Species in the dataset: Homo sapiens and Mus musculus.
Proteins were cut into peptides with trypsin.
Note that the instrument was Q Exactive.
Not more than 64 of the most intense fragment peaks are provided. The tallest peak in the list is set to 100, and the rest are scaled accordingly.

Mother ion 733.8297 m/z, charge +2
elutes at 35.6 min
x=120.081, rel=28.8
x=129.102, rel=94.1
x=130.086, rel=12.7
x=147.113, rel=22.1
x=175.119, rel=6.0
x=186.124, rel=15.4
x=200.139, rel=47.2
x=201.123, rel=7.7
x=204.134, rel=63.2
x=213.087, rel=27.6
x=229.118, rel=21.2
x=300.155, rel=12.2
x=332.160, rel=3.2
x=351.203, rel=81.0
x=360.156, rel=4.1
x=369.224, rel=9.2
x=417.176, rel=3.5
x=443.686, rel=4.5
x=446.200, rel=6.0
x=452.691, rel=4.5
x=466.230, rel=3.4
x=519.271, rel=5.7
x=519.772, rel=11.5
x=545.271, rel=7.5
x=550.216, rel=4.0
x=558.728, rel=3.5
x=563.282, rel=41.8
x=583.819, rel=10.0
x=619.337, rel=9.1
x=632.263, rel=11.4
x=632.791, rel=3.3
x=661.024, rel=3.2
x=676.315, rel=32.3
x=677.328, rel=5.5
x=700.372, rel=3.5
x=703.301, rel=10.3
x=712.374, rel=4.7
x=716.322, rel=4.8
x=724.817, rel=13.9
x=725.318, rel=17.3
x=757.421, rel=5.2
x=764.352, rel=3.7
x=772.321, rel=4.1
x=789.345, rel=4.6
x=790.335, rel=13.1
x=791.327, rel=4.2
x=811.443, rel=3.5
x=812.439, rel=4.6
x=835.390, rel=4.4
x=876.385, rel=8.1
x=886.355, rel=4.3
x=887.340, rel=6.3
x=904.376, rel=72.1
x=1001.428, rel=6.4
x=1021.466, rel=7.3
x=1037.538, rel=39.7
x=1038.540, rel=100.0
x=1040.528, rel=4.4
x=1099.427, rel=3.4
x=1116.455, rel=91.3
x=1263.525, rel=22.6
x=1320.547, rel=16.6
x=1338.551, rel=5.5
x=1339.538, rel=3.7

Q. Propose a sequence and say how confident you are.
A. DSSRGEASNPDFGK, probability 0.99

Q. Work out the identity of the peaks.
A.
y1 147.113
y2 204.134
y3 351.203
y4 466.230
y5 563.282
y6 677.328
y7 764.352
y8 835.390
y10 1021.466
y13++ 676.315
b4 446.200
b6 632.263
b7 703.301
b8 790.335
b9 904.376
b9++ 452.691
b10 1001.428
b11 1116.455
b11++ 558.728
b12 1263.525
b13 1320.547
y1-H2O 129.102
y1-NH3 130.086
y2-H2O 186.124
y5-H2O 545.271
b8-H2O 772.321
b9-H2O++ 443.686
b11-NH3 1099.427
b11-NH3++ 550.216
a9 876.385
precursor-H2O++ 724.817
precursor-NH3++ 725.318
int PD 213.087
int PDF 360.156
int PDFG 417.176
immonium F 120.081
Probably mixed in: VEAKPEVQSQPPR (2+, m/z 732.89): y1 175.119, b2 229.118, b3 300.155, y3 369.224, y6 712.374, y7 811.443, y9 1037.538